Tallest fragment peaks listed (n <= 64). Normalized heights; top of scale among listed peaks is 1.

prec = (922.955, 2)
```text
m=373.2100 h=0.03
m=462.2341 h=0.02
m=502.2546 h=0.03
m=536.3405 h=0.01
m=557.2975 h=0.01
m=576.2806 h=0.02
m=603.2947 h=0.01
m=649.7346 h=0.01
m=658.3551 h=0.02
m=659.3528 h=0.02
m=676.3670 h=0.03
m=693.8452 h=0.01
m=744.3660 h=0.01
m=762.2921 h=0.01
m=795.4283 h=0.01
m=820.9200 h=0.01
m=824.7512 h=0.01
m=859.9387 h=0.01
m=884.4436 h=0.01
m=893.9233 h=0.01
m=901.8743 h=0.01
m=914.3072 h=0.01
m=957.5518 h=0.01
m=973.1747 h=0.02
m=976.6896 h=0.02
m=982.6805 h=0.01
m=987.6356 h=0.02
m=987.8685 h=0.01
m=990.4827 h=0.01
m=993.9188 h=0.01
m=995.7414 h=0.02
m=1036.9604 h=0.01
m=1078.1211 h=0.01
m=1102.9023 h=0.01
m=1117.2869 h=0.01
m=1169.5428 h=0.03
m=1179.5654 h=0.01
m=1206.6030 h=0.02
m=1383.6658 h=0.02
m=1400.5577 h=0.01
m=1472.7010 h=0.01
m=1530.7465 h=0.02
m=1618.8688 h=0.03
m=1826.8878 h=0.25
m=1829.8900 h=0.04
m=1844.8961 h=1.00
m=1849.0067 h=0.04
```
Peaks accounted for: 373.2100 y3+, 502.2546 y4+, 744.3660 y6+, 1169.5428 y9+, 1383.6658 y10+, 1530.7465 y11+, 462.2341 b4+, 676.3670 b5+, 1472.7010 b11+, 658.3551 b5-H2O+, 659.3528 b5-NH3+, 1844.8961 parent+
Proposed peptide: QSVFK[hydroxyisobutyryl]DFYELEPEK
Assignment confidence: uncertain
Measured neutral mass: 1843.895 Da

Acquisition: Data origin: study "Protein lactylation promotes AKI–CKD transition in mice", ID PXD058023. Organism: Mus musculus. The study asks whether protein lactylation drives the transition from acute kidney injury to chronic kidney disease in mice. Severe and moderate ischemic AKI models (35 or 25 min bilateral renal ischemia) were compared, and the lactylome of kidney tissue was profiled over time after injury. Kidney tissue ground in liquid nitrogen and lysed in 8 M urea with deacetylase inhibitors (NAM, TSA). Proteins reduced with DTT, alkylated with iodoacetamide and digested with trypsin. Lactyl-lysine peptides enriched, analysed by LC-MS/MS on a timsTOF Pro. Conditions of this sample: material: kidney. Proteins were digested with trypsin. The instrument used was timsTOF Pro. These are deconvoluted peaks, so an ion of higher charge, the precursor included, can appear at its 1+ m/z.